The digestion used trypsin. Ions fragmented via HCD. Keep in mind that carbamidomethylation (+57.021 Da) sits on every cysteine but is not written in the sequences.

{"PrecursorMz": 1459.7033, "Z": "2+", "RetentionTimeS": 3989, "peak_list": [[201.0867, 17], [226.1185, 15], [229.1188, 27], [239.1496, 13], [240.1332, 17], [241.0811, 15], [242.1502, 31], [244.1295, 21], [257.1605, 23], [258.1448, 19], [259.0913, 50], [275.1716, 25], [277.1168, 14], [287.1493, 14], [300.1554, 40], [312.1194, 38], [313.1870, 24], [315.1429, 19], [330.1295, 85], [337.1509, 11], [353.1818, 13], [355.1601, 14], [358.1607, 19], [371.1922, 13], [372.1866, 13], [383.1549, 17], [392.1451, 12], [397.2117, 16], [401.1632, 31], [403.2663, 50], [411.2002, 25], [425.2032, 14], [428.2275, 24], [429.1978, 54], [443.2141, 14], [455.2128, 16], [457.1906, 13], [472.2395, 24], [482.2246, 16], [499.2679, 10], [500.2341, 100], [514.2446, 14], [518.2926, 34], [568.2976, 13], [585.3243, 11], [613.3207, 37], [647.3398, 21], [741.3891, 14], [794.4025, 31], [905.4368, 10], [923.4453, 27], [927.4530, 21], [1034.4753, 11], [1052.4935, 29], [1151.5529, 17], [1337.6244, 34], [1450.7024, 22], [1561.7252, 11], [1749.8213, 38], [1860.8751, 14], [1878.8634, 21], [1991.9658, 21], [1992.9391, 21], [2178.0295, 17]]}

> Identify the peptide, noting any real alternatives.
AVEEAIQWLEGNQLGEVEEFEDKQK, probability 98%

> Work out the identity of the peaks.
201.0867 [internal EA]; 229.1188 [internal VE]; 241.0811 [internal EE-H2O]; 242.1502 [internal IQ]; 244.1295 [internal DK]; 257.1605 [y2-H2O]; 258.1448 [y2-NH3]; 259.0913 [internal EE]; 275.1716 [y2]; 277.1168 [internal EF]; 287.1493 [internal QW-CO]; 300.1554 [b3]; 312.1194 [internal EEA-H2O]; 313.1870 [internal AIQ]; 315.1429 [internal QW]; 330.1295 [internal EEA]; 358.1607 [internal VEE]; 372.1866 [internal DKQ]; 392.1451 [internal FED]; 403.2663 [y3]; 428.2275 [internal IQW]; 429.1978 [b4]; 443.2141 [internal EEAI]; 472.2395 [a5]; 482.2246 [b5-H2O]; 499.2679 [internal AIQW]; 500.2341 [b5]; 518.2926 [y4]; 585.3243 [a6]; 613.3207 [b6]; 647.3398 [y5]; 794.4025 [y6]; 905.4368 [y7-H2O]; 923.4453 [y7]; 927.4530 [b8]; 1034.4753 [y8-H2O]; 1052.4935 [y8]; 1151.5529 [y9]; 1337.6244 [y11]; 1450.7024 [y12]; 1561.7252 [y13-NH3]; 1749.8213 [y15]; 1860.8751 [y16-H2O]; 1878.8634 [y16]; 1991.9658 [y17]; 2178.0295 [y18]

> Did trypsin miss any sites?
1 altogether: after K23.

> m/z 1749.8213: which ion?
It is y15 at m/z 1749.8213: the last 15 residues (GNQLGEVEEFEDKQK), charge 1+.

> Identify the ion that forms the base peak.
The peak at m/z 500.2341 comes from b5, that is, the first 5 residues (AVEEA), charge 1+.

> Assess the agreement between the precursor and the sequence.
Theoretical m/z = 1459.7063, thus error = -2.1 ppm.